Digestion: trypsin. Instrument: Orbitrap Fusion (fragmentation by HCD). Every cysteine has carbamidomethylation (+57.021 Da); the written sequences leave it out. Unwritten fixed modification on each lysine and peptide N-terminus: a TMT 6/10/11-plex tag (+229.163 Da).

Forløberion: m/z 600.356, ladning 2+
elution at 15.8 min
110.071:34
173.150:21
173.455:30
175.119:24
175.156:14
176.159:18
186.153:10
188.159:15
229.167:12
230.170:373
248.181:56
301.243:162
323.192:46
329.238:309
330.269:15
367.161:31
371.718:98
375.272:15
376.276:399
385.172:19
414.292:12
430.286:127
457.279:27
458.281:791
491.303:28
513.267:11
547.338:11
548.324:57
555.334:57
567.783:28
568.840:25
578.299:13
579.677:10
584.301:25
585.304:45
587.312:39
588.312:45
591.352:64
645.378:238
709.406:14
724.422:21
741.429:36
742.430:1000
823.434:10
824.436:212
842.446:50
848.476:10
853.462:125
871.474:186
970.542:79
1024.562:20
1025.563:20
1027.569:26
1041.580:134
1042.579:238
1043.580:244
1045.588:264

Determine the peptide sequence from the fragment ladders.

Converting the precursor at m/z 600.356 (2+) to neutral mass gives 1198.697 Da.

y ladder (C-terminus first), start = water + proton (19.018):
y1 376.276: +357.258 = K(+229.16)
y2 491.303: +115.027 = D
y3 548.324: +57.021 = G
y4 645.378: +97.054 = P
y5 742.430: +97.052 = P
y6 871.474: +129.044 = E
From the final y ion to the whole peptide (MH+): 328.23 = V with the terminal +229.16

The b ions, taken from the N-terminus, build up from a proton (1.007):
b1 329.238: +328.231 = V with the terminal +229.16
b2 458.281: +129.043 = E
b3 555.334: +97.053 = P
b5 709.406: +154.072 = perhaps G + P (order unknown)
b6 824.436: +115.030 = D
Difference between MH+ less water and the last b ion: 357.26 = K(+229.16)

Match = VEPPGDK, mass (calc.) = 1198.696 Da.

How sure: 99%
Interpreted peaks: 376.276 (y1) | 491.303 (y2) | 548.324 (y3) | 645.378 (y4) | 323.192 (y4^2) | 742.430 (y5) | 371.718 (y5^2) | 871.474 (y6) | 329.238 (b1) | 458.281 (b2) | 555.334 (b3) | 709.406 (b5) | 824.436 (b6) | 724.422 (y5-H2O) | 853.462 (y6-H2O) | 301.243 (a1) | 430.286 (a2) | 591.352 (precursor-H2O^2) | 367.161 (int. PPGD) | 230.170 (intact tag)